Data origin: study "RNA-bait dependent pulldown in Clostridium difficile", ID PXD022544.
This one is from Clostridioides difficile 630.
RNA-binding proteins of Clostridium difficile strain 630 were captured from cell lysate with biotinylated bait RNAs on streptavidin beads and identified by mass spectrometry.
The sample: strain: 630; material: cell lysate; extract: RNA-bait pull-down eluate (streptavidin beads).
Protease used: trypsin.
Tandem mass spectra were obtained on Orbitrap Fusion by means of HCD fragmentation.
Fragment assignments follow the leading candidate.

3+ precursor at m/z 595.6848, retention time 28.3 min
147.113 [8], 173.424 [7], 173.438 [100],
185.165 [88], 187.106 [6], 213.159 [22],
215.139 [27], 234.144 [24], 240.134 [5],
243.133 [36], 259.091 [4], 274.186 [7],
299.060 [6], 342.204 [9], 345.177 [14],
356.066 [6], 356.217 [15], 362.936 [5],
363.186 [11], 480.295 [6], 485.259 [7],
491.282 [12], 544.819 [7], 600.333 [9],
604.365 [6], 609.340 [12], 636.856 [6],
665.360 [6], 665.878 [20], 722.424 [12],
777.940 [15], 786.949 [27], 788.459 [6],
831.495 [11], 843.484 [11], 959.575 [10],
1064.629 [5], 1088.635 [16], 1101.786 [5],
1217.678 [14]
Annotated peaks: 147.113 (y1 +K) | 234.144 (y2 +S) | 363.186 (y3 +E) | 491.282 (y4 +K) | 604.365 (y5 +L) | 831.495 (y7 +NL) | 959.575 (y8 +K) | 480.295 (y8 2+) | 1088.635 (y9 +E) | 544.819 (y9 2+) | 1217.678 (y10 +E) | 609.340 (y10 2+) | 665.878 (y11 2+ +L) | 722.424 (y12 2+ +L) | 786.949 (y13 2+ +E) | 843.484 (y14 2+ +I) | 213.159 (b2 +VI) | 342.204 (b3 +E) | 345.177 (y3-H2O) | 600.333 (y10-H2O 2+) | 777.940 (y13-H2O 2+) | 185.165 (a2) | 215.139 (int IE-CO) | 243.133 (int IE) | 259.091 (int EE) | 356.217 (int IEL) | 485.259 (int ELLE)
Top hit: VIELLEEKNLLKESK [0.99]
Mods: none; Chemical formula: C80H141N19O26; Calculated monoisotopic mass: 1784.0295 Da; Error: +1.7 ppm; Share of listed intensity explained: 73%; Taxon: Clostridioides difficile; Neutral mass: 1784.033 Da; Order not shown by the fragments: N9-L10